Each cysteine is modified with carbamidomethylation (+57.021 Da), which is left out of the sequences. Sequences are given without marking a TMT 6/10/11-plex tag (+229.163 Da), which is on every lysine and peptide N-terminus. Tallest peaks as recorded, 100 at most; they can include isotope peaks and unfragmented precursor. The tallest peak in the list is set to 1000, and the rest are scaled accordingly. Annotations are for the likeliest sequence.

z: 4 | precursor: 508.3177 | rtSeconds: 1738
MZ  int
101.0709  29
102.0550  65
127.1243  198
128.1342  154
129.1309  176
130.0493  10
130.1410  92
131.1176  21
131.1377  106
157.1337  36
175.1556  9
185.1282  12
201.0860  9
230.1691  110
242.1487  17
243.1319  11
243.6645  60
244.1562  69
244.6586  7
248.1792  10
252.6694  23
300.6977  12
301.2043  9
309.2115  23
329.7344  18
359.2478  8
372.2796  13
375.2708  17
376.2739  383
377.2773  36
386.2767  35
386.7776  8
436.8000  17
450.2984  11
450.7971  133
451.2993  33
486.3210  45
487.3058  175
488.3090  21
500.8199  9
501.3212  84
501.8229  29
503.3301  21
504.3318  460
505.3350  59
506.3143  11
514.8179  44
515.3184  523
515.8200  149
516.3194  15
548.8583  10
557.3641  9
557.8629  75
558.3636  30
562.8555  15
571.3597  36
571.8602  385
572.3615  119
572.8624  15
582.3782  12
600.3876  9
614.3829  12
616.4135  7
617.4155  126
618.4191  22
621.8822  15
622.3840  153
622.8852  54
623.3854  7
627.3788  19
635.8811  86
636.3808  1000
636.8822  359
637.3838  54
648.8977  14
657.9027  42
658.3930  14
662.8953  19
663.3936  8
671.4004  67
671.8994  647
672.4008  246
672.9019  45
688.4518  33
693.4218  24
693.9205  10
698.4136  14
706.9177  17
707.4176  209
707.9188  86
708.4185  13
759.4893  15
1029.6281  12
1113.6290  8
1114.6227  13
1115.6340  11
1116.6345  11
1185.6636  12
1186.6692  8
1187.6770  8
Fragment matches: 101.0709 [immonium Q] | 102.0550 [immonium E] | 127.1243 [reporter ion] | 128.1342 [reporter ion] | 129.1309 [reporter ion] | 130.1410 [reporter ion] | 131.1377 [reporter ion] | 157.1337 [int. AL-CO] | 185.1282 [int. AL] | 201.0860 [int. EA] | 230.1691 [cleaved tag] | 242.1487 [int. LQ] | 243.1319 [int. LE] | 244.1562 [y2-NH3++] | 244.6586 [y2-NH3++ 13C] | 252.6694 [y2++] | 300.6977 [y3-NH3++] | 301.2043 [b1+] | 309.2115 [y3++] | 329.7344 [b2++] | 359.2478 [y1-NH3+] | 376.2739 [y1+] | 377.2773 [y1+ 13C] | 386.2767 [b3++] | 386.7776 [b3++ 13C] | 450.7971 [b4++] | 451.2993 [b4++ 13C] | 486.3210 [y2-H2O+] | 487.3058 [y2-NH3+] | 488.3090 [y2-NH3+ 13C] | 504.3318 [y2+] | 505.3350 [y2+ 13C] | 506.3143 [b5-H2O++] | 515.3184 [b5++] | 515.8200 [b5++ 13C] | 516.3194 [b5++ 13C2] | 562.8555 [b6-H2O++] | 571.8602 [b6++] | 572.3615 [b6++ 13C] | 572.8624 [b6++ 13C2] | 600.3876 [y3-NH3+] | 617.4155 [y3+] | 618.4191 [y3+ 13C] | 627.3788 [b7-H2O++] | 636.3808 [b7++] | 636.8822 [b7++ 13C] | 637.3838 [b7++ 13C2] | 662.8953 [b8-H2O++] | 663.3936 [b8-H2O++ 13C] | 671.8994 [b8++] | 672.4008 [b8++ 13C] | 672.9019 [b8++ 13C2] | 688.4518 [y4+] | 698.4136 [b9-H2O++] | 707.4176 [b9++] | 707.9188 [b9++ 13C] | 708.4185 [b9++ 13C2] | 759.4893 [y5+] | 1029.6281 [b5+] | 1113.6290 [y8-NH3+]
Candidate: AKLEELEAALQK (99%)
PTMs: only the fixed ones; Calculated mass: 2029.2392 Da; Precursor error: +1.2 ppm; Matched intensity: 86%; Bonds covered: 11 of 11; Order not fixed by the main ion series: none

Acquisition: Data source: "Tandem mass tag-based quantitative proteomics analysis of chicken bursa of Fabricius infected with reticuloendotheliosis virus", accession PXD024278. Species: Gallus gallus. Conditions of this sample: strain: specific-pathogen-free chicken; material: bursa of Fabricius; fraction: 5. Enzyme used for proteolysis: trypsin. The measurements used Q Exactive Plus as the mass spectrometer and HCD for fragmentation.